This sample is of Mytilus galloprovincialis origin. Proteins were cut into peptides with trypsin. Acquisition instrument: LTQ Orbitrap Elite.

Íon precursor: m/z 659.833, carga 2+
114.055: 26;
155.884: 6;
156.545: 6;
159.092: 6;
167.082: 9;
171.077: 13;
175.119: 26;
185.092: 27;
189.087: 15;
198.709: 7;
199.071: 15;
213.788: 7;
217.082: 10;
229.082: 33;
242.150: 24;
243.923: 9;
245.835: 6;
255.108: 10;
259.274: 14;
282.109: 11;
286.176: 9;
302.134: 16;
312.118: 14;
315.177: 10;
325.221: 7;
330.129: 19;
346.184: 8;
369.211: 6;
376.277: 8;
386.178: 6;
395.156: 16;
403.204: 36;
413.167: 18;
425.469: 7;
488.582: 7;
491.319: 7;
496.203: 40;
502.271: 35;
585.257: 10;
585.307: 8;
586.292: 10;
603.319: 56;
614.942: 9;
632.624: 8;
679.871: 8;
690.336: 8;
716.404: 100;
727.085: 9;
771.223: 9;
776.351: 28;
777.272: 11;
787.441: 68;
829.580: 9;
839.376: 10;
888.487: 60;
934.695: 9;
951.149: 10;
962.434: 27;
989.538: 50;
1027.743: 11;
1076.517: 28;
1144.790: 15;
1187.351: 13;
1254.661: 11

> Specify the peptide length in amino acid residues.
It contains 13 residues.

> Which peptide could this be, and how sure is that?
[Acetyl]-ADTTTALTVGGNR
P(correct): 99%

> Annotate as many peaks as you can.
114.055: b_1; 175.119: y_1; 189.087: DT-28 internal; 199.071: DT-18 internal; 217.082: DT internal; 229.082: b_2; 286.176: TAL internal; 302.134: a_3; 312.118: b_3-18; 330.129: b_3; 346.184: y_3; 386.178: y_4-17; 403.204: y_4; 413.167: b_4-18; 502.271: y_5; 585.257: b_6-18; 585.307: y_6-18; 586.292: y_6-17; 603.319: y_6; 716.404: y_7; 787.441: y_8; 888.487: y_9; 989.538: y_10